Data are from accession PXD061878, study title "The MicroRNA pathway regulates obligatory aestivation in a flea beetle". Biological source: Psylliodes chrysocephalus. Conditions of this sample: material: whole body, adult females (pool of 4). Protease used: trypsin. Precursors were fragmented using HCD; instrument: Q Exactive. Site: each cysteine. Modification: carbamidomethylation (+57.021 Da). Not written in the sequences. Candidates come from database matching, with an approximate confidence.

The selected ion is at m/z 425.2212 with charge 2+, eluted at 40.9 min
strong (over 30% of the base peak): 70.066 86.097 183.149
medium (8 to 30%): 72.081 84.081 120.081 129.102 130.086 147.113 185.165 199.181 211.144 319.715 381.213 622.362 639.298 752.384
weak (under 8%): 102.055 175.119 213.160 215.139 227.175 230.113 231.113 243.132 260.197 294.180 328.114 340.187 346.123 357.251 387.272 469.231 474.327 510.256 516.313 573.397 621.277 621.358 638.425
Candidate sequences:
1) PIEESFK, secure
Mods: none
Chemical formula: C39H60N8O13
Calculated monoisotopic mass: 848.4280 Da
Precursor error: -0.2 ppm
Intensity explained: 79%
Bond coverage: 6 of 6
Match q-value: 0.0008
Neutral mass: 848.428 Da
Termini: one end was not made by the enzyme
Peak labels:
147.113 → y1
294.180 → y2
381.213 → y3
510.256 → y4
639.298 → y5
752.384 → y6
211.144 → b2
340.187 → b3
469.231 → b4
129.102 → y1-18
130.086 → y1-17
183.149 → a2
215.139 → internal-IE-28
243.132 → internal-IE
328.114 → internal-EES-18
346.123 → internal-EES
70.066 → imm P
84.081 → imm K-17
86.097 → imm L/I
102.055 → imm E
120.081 → imm F